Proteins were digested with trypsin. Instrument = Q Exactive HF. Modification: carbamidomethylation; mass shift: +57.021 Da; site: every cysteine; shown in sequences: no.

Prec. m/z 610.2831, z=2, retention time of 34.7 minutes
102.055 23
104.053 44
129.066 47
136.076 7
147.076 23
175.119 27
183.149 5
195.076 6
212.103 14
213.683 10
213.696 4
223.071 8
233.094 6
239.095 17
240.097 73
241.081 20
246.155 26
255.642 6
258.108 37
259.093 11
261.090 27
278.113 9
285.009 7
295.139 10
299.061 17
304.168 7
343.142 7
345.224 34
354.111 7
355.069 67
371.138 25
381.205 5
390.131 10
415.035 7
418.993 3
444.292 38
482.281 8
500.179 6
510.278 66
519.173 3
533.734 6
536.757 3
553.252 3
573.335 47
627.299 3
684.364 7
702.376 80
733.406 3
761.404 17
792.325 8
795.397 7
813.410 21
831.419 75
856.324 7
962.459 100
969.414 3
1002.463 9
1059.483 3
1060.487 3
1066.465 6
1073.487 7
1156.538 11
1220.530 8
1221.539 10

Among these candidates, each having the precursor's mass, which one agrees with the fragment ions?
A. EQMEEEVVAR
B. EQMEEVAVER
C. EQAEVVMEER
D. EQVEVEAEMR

Candidate A, EQMEEEVVAR. b and y ions matched: 9 for A, 6 for B, 3 for C and 3 for D.

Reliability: confident, 99%
What each peak is:
175.119	y1
246.155	y2
345.224	y3
444.292	y4
573.335	y5
702.376	y6
831.419	y7
962.459	y8
258.108	b2
684.364	y6-H2O
813.410	y7-H2O
1073.487	y9-NH3
536.757	y9-H2O^2
240.097	b2-H2O
241.081	b2-NH3
371.138	b3-H2O
500.179	b4-H2O
102.055	a1
233.094	int. ME-CO
259.093	int. EE
261.090	int. ME
390.131	int. MEE
519.173	int. MEEE
104.053	immonium M